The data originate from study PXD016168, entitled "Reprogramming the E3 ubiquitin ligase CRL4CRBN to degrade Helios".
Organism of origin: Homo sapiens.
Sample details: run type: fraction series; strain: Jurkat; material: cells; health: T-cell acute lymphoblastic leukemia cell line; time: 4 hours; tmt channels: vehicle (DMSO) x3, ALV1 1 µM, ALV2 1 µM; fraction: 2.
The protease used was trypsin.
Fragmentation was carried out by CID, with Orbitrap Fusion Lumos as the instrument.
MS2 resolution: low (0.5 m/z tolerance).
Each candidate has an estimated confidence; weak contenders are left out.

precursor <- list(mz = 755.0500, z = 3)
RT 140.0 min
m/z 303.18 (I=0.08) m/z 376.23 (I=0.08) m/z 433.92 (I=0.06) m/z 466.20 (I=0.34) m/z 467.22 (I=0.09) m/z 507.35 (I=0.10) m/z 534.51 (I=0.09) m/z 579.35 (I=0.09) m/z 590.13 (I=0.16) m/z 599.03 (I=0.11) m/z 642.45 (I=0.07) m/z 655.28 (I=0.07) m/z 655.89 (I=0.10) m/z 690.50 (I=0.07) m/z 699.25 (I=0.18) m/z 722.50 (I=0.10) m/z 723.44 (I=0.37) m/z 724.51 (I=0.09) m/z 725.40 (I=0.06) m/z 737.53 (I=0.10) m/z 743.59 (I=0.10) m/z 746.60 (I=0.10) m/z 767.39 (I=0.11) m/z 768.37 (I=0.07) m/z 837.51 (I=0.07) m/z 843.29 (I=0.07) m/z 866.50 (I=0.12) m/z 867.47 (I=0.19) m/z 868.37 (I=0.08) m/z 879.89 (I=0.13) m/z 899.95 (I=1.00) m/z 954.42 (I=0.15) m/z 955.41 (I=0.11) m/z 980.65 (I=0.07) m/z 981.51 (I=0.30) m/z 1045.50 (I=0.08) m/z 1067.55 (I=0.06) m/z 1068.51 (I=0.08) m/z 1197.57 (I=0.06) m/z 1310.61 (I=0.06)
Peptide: (+229.16)-QFYVVNSELSC(+57.02)QLYQR [firm]
Modifications: a TMT 6/10/11-plex tag on the N-terminus and carbamidomethylation on C11; Elemental formula: C98[13C]4H156N25[15N]O30S; Monoisotopic mass: 2262.1306 Da; Precursor error: -1.1 ppm; Share of listed intensity explained: 60%; Bonds covered: 10 of 15; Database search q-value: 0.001; Protein: Thymidylate synthase (TYMS, P04818); Protein's organism: Homo sapiens; Measured neutral mass: 2262.128 Da
Marked peaks:
m/z 303.18 (I=0.08) [y2] m/z 376.23 (I=0.08) [n/a] m/z 433.92 (I=0.06) [n/a] m/z 466.20 (I=0.34) [y3] m/z 467.22 (I=0.09) [y3 isotope] m/z 507.35 (I=0.10) [n/a] m/z 534.51 (I=0.09) [y8(2+) or b7(2+)] m/z 579.35 (I=0.09) [y4] m/z 590.13 (I=0.16) [n/a] m/z 599.03 (I=0.11) [b8(2+) or y9(2+)] m/z 642.45 (I=0.07) [y10(2+)] m/z 655.28 (I=0.07) [b9(2+)] m/z 655.89 (I=0.10) [n/a] m/z 690.50 (I=0.07) [n/a] m/z 699.25 (I=0.18) [y11(2+) or b10(2+)] m/z 722.50 (I=0.10) [n/a] m/z 723.44 (I=0.37) [n/a] m/z 724.51 (I=0.09) [n/a] m/z 725.40 (I=0.06) [n/a] m/z 737.53 (I=0.10) [n/a] m/z 743.59 (I=0.10) [n/a] m/z 746.60 (I=0.10) [n/a] m/z 767.39 (I=0.11) [b4] m/z 768.37 (I=0.07) [b4 isotope] m/z 837.51 (I=0.07) [n/a] m/z 843.29 (I=0.07) [n/a] m/z 866.50 (I=0.12) [b5] m/z 867.47 (I=0.19) [y6] m/z 868.37 (I=0.08) [y6 isotope] m/z 879.89 (I=0.13) [y14(2+)] m/z 899.95 (I=1.00) [b13(2+)] m/z 954.42 (I=0.15) [y7] m/z 955.41 (I=0.11) [y7 isotope] m/z 980.65 (I=0.07) [b6] m/z 981.51 (I=0.30) [n/a] m/z 1045.50 (I=0.08) [b15(2+)] m/z 1067.55 (I=0.06) [n/a] m/z 1068.51 (I=0.08) [n/a] m/z 1197.57 (I=0.06) [n/a] m/z 1310.61 (I=0.06) [n/a]